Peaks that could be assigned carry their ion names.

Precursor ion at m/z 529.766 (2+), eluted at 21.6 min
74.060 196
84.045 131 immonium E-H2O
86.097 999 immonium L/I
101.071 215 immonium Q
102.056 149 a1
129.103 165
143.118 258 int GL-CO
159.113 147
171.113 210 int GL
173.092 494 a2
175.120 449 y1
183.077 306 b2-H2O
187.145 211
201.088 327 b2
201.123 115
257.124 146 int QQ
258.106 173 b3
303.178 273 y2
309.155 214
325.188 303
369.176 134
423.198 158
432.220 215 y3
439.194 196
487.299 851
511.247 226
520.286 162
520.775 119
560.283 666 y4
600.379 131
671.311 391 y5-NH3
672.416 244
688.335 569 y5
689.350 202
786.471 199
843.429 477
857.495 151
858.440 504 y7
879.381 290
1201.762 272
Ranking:
- EAGLQQEQR	near certain
Calculated monoisotopic mass: 1057.5152 Da | Measured neutral mass: 1057.517 Da | Residues the ladder does not order: E1-A2

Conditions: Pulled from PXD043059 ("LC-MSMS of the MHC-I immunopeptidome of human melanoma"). This one is from Homo sapiens. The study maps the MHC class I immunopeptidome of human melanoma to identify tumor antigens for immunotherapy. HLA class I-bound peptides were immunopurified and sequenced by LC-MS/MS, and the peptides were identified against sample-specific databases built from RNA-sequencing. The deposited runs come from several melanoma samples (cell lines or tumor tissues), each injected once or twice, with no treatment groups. The samples were not digested with a protease. Acquisition was done on orbitrap.